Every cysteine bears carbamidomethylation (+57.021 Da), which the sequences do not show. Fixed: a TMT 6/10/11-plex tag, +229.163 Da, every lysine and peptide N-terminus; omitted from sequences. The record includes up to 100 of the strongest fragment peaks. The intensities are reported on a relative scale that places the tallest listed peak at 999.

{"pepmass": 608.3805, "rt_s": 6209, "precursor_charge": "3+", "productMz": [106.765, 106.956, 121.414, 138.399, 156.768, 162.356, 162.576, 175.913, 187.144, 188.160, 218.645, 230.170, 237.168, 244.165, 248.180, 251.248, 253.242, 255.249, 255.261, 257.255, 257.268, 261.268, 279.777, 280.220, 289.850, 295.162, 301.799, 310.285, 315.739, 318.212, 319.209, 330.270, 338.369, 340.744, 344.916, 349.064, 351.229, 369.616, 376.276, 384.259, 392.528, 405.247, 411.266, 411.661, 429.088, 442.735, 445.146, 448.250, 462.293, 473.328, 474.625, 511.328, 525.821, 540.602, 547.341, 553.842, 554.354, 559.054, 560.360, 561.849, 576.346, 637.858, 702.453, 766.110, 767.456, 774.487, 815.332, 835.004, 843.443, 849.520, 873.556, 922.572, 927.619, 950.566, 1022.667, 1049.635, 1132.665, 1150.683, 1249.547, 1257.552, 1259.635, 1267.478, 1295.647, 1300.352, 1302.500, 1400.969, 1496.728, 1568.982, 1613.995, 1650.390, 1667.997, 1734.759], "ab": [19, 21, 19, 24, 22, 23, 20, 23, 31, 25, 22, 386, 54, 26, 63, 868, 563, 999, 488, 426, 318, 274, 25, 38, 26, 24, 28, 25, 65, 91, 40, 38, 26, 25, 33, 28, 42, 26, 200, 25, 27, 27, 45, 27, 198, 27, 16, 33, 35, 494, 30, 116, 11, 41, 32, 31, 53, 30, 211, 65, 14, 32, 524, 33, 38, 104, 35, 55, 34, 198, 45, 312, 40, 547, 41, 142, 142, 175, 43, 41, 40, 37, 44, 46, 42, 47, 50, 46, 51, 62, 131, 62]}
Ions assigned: [(376.276, "y1"), (473.328, "y2"), (237.168, "y2++"), (560.360, "y3"), (774.487, "y5"), (873.556, "y6"), (702.453, "b2"), (849.520, "b3"), (950.566, "b4"), (1049.635, "b5"), (1150.683, "b6"), (1132.665, "b6-H2O"), (922.572, "a4"), (230.170, "cleaved tag")]
Best candidate: KDFTVTISPK (secure)
Molecular formula: C76[13C]12H146N15[15N]3O22; Theoretical neutral mass: 1822.1173 Da; Intensity explained: 34%; Bonds covered: 8 of 9; Protein: Alpha-mannosidase (A0A3Q2DUN3); Position in protein: 990-999; Termini: one end was not made by the enzyme

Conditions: The analysed material came from Cyprinodon variegatus. Conditions of this sample: run type: fraction series; material: liver; sex: male; TMT mix: 5 ethinyl estradiol 100 ng/L pools and 5 solvent control (DMSO) pools; time: 7 days exposure. For digestion, trypsin was used. The peptides were measured on LTQ Orbitrap Elite.